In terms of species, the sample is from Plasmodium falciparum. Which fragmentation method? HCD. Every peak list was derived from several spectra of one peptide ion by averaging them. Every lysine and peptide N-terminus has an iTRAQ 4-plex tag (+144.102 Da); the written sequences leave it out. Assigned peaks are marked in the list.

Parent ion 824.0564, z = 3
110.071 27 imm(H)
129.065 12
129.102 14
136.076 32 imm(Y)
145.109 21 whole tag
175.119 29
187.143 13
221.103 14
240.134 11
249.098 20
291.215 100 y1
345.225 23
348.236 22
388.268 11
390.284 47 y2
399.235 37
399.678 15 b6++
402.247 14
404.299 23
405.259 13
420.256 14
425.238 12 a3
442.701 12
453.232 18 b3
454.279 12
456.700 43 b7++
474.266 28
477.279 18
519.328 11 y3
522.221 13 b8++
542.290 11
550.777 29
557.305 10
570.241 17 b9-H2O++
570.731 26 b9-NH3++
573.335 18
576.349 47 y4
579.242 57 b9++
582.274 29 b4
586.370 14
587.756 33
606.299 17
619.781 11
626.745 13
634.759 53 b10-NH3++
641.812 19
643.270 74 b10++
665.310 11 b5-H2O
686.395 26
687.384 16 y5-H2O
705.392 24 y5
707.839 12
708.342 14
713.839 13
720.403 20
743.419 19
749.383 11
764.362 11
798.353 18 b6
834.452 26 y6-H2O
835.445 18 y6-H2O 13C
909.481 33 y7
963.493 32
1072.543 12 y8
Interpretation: GNHETDNMNQIYGFEGEVK (confidence 0.99)
Mods: only the fixed ones | Elemental formula: C100[13C]6H160N28[15N]2O36S | Theoretical neutral mass: 2469.1474 Da | Share of listed intensity explained: 54% | Backbone bonds with an ion: 14 of 18 | Stretches of unproven order: G1-H3, T5-D6, G13-F14